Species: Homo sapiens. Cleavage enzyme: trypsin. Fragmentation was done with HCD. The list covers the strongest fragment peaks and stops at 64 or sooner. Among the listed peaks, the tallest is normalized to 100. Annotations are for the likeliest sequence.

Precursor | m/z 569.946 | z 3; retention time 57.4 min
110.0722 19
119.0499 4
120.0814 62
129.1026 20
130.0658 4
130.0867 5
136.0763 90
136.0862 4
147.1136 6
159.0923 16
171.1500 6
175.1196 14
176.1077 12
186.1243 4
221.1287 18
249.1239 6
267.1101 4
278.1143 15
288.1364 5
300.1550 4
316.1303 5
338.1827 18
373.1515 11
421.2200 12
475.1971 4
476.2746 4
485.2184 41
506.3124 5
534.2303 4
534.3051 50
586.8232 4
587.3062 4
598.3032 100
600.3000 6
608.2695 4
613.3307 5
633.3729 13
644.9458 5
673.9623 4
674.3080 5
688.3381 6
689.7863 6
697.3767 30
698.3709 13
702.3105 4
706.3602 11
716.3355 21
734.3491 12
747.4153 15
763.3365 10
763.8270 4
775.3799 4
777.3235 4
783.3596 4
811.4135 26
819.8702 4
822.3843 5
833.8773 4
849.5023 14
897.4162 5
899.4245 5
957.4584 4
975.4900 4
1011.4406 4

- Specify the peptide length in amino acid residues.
  13 amino acid residues.

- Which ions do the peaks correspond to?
  y(1) +R at 175.12, y(2) +Y at 338.18, y(3) +M(ox) at 485.22, y(4) +L at 598.30, y(5) +V at 697.38, y(6) +N at 811.41, b(2) +FT at 249.12, b(6) at 734.35, b(7) +Y at 897.42, y(3)-CH4SO at 421.22, y(4)-CH4SO at 534.31, y(5)-CH4SO at 633.37, y(6)-CH4SO at 747.42, y(7)-NH3 at 957.46, b(6)-H2O at 716.34, a(2) at 221.13, a(6) at 706.36, int. YN at 278.11, int. TW at 288.14, int. EGL at 300.16, int. WE at 316.13, int. WEG at 373.15, immonium F at 120.08, immonium Y at 136.08, immonium W at 159.09

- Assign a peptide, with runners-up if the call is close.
  FTWEGLYNVLM(ox)YR (near certain)

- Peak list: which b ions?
  b2, b6 and b7.